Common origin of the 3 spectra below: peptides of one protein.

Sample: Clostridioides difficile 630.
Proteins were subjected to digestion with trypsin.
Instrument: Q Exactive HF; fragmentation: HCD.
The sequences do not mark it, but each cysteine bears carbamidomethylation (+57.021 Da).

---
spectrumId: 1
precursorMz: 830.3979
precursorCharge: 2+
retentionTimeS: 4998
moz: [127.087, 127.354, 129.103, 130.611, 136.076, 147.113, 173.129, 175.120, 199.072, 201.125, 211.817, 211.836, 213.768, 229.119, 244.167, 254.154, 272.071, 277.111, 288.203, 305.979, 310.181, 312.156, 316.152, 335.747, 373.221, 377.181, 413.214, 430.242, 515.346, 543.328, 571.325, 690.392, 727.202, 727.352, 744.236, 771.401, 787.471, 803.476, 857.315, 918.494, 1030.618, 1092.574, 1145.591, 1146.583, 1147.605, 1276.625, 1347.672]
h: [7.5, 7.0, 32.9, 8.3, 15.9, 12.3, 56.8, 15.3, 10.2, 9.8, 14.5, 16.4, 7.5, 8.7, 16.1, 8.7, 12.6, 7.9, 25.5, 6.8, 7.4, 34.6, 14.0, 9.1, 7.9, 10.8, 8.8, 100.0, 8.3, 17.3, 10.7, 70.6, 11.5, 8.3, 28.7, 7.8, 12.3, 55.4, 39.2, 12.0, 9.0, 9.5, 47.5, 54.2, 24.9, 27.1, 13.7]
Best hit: [-17.0265]-QCEDNNIIFIGPTR
Match confidence: 0.90
Fragment ions:
y4 430.242
y6 690.392
y7 803.476
b7 857.315
b6 744.236
y5 543.328
y1 175.120
b2 272.071
b6-NH3 727.202
y9 1030.618
y4-NH3 413.214
y3 373.221

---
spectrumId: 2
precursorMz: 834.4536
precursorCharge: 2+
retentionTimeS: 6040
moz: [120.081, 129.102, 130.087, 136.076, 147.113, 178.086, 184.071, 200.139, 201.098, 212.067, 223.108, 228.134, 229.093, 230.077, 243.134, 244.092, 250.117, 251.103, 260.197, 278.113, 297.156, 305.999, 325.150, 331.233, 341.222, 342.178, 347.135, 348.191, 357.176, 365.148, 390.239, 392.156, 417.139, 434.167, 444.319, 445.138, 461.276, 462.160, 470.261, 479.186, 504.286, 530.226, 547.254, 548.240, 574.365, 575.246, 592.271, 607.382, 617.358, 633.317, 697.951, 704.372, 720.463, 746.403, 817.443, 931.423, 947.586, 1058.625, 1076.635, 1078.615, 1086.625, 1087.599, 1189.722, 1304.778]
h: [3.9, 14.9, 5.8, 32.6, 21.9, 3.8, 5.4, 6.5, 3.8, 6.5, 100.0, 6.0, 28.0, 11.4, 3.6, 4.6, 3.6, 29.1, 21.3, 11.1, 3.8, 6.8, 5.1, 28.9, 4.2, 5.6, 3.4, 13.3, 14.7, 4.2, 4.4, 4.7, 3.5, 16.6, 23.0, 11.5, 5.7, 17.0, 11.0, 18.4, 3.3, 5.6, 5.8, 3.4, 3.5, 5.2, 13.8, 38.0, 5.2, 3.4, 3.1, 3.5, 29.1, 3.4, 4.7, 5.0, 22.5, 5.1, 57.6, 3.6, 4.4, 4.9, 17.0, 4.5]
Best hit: SYNNIENIIYLALK
Match confidence: 0.99
Fragment ions:
a2 223.108
y9 1076.635
y5 607.382
immonium Y 136.076
b2 251.103
y6 720.463
y3 331.233
internal NN 229.093
y4 444.319
y8 947.586
y1 147.113
y2 260.197
b4 479.186
y10 1189.722
b4-NH3 462.160
y1-H2O 129.102
internal NIE 357.176
b5 592.271
internal YLA 348.191
internal YN 278.113
internal IENI 470.261
internal NI-CO 200.139
internal NI 228.134
y1-NH3 130.087
internal IYLA 461.276
internal NNI 342.178
b5-NH3 575.246
y9-H2O 1058.625
b8-NH3 931.423
internal YNN 392.156
internal EN 244.092
internal IIY 390.239
internal NII 341.222
b3 365.148
internal NN-CO 201.098
internal IE 243.134
internal YN-CO 250.117
b3-H2O 347.135
internal NIIY 504.286

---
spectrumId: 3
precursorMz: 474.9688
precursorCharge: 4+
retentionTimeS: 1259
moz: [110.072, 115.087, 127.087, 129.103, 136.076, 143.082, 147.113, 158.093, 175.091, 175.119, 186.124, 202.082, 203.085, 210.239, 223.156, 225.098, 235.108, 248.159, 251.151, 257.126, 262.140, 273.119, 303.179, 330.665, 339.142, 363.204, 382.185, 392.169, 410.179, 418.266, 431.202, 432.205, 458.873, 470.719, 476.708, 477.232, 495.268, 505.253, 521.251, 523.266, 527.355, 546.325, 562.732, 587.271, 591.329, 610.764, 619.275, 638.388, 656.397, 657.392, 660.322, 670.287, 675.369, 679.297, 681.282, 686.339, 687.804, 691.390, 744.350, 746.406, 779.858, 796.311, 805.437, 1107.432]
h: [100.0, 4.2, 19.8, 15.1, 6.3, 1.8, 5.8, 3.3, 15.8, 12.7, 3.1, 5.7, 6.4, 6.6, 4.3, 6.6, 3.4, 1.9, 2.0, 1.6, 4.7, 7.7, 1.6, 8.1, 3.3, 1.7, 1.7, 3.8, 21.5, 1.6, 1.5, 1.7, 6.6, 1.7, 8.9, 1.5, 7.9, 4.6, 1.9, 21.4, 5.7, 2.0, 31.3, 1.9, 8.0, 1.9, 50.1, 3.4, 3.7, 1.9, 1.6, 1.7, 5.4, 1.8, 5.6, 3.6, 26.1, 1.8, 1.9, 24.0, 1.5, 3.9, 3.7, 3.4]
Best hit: HSNAIHLGDRDCSMQR
Match confidence: 0.99
Fragment ions:
immonium H 110.072
y10++ 619.275
y9++ 562.732
y11++ 687.804
b4 410.179
b5 523.266
y1 175.119
y7++ 476.708
b6++ 330.665
a5 495.268
internal SNA 273.119
b2 225.098
y11+++ 458.873
internal SN 202.082
y5 681.282
b5-H2O 505.253
internal IH-CO 223.156
y6 796.311
b4-H2O 392.169
y9-NH3 1107.432
b3 339.142
y1-NH3 158.093
internal IH 251.151
y12++ 744.350
y4 521.251
y15+++ 587.271
y10-NH3++ 610.764
y11-NH3++ 679.297
a4 382.185
b6 660.322
y2 303.179
y13++ 779.858

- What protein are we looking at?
  Biotin carboxylase (accC, Q187P8).

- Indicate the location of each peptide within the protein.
  SYNNIENIIYLALK (59-72), QCEDNNIIFIGPTR (94-107), HSNAIHLGDRDCSMQR (218-233).

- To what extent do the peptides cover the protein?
  Covered: 44 of 453 residues = 10%.